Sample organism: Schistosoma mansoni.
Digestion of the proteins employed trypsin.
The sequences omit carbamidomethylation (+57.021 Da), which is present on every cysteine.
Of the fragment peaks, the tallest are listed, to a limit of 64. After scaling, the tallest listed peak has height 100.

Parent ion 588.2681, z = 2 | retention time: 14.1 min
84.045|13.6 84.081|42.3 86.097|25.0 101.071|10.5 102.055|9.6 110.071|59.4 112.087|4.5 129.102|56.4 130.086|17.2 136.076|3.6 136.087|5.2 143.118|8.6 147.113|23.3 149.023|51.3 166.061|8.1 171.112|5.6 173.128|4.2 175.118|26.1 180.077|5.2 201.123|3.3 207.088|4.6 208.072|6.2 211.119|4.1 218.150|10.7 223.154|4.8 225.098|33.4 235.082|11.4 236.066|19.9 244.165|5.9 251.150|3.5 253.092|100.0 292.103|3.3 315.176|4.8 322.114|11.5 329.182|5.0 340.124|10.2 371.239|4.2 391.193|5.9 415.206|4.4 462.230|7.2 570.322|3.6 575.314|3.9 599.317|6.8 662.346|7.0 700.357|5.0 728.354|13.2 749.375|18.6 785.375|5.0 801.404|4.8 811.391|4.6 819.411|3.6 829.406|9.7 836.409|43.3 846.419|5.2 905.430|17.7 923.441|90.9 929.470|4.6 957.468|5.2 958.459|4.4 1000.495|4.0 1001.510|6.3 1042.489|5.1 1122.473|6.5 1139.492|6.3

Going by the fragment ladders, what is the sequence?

Converting the precursor at m/z 588.2681 (2+) to neutral mass gives 1174.522 Da.

The y series goes from the C-terminus, and its starting value is water plus a proton (19.018):
y1 175.118: +156.100 = R
y3 391.193: +216.075 = a gap, perhaps D + T, or E + S
y4 462.230: +71.037 = A
y5 575.314: +113.084 = L/I
y6 662.346: +87.032 = S
y7 749.375: +87.029 = S
y8 836.409: +87.034 = S
y9 923.441: +87.032 = S
End of the y ladder to MH+: 252.09 = a gap, perhaps D + H

b ladder as read from the N-terminus, with a proton (1.007) as the base:
b2 253.092: +252.085 = a gap, perhaps D + H
b3 340.124: +87.032 = S

Combined: [252.085]SSSSLA[216.075]R. These steps give only the mass of each gap. L is written for L/I.

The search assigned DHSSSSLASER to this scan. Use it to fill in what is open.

252.085: DH, 252.086 by calculation
216.075: SE, 216.075 by calculation
Peptide mass: 1174.521 Da (calculated).

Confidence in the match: 0.99
Identified fragments: 253.092 b(2) | 923.441 y(9) | 110.071 immonium H | 836.409 y(8) | 225.098 a(2) | 175.118 y(1) | 86.097 immonium L/I | 749.375 y(7) | 905.430 y(9)-H2O | 84.045 immonium E-H2O | 322.114 b(3)-H2O | 235.082 b(2)-H2O | 340.124 b(3) | 102.055 immonium E | 462.230 y(4) | 662.346 y(6) | 391.193 y(3) | 1042.489 y(10)-H2O | 112.087 immonium R-NH3 | 173.128 internal-SL-CO | 575.314 y(5) | 201.123 internal-SL